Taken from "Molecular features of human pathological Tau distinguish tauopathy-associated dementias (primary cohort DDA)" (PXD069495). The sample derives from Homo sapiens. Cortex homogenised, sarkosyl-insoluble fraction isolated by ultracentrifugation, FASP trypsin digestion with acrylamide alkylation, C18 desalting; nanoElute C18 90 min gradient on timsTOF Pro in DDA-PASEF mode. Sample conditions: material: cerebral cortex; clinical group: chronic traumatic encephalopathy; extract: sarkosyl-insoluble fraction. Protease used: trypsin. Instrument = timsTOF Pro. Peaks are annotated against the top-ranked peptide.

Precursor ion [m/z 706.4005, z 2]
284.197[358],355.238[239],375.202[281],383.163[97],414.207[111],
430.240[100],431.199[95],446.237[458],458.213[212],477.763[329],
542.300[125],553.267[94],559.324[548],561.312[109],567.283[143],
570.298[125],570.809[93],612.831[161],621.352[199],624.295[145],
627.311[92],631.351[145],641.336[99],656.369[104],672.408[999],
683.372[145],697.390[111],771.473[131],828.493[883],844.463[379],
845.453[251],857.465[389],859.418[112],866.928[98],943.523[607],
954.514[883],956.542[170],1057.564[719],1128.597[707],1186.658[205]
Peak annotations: b3 at 284.197; b4 at 355.238; y3 at 375.202; y4 at 446.237; y5-NH3 at 542.300; y5 at 559.324; b6-NH3 at 567.283; y12-NH3++ at 612.831; y12++ at 621.352; b7-NH3 at 624.295; b7 at 641.336; y6 at 672.408; prec-H2O++ at 697.390; y7 at 771.473; y8 at 828.493; y9 at 943.523; y10 at 1057.564; y11 at 1128.597
Proposed sequence: GILANDGVLLAAER
Assignment confidence: confident, 99%
Modified residues: none
Formula: C61H106N18O20
Calculated monoisotopic mass: 1410.7831 Da
Error: +2.4 ppm
Share of listed intensity explained: 61%
Bond coverage: 10 of 13
Protein: Proteasome subunit alpha type-4 (PSMA4, P25789)
Position in protein: 36-49
Protein's organism: Homo sapiens
Precursor neutral mass: 1410.786 Da
Peptide ends: one end was not made by the enzyme
Order taken from the database: G1-I2, A12-R14